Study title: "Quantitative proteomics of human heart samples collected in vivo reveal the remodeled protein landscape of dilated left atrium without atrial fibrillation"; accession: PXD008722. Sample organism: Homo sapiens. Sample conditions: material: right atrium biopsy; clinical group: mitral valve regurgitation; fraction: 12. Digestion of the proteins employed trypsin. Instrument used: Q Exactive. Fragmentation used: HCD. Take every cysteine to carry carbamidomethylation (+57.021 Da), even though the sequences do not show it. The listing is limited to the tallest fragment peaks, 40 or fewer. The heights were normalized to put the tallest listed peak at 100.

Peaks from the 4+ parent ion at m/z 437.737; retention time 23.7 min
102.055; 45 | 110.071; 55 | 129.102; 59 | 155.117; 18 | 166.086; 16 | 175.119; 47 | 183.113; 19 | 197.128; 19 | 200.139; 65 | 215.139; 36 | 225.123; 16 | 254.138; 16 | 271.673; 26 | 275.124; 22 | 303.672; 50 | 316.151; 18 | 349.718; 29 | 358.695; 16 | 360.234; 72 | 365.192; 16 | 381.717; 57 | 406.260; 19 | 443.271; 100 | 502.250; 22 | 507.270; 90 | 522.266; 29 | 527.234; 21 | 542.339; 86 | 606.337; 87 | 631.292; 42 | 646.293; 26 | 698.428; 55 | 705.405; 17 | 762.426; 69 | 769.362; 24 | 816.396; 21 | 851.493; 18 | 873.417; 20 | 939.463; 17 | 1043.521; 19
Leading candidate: NLHHELELGVVM[Oxidation]GKR (firm, 99%)
Formula: C75H126N24O22S | Theoretical neutral mass: 1746.9199 Da | Matched intensity: 77% | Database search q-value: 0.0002 | From protein: Oxaloacetate tautomerase FAHD1, mitochondrial (FAHD1, Q6P587) | Taxon: Homo sapiens
Ions assigned: 443.271: y(4)-CH4SO | 507.270: y(4) | 606.337: y(5) | 542.339: y(5)-CH4SO | 360.234: y(3) | 762.426: y(7) | 200.139: a(2) | 381.717: y(7)++ | 110.071: H immonium | 698.428: y(7)-CH4SO | 303.672: y(5)++ | 175.119: y(1) | 102.055: E immonium | 631.292: b(5) | 349.718: y(7)-CH4SO++ | 522.266: b(9)++ | 271.673: y(5)-CH4SO++ | 275.124: HH internal | 502.250: b(4) | 873.417: b(7) | 1043.521: b(9) | 316.151: b(5)++ | 705.405: y(6) | 365.192: b(3) | 254.138: y(4)++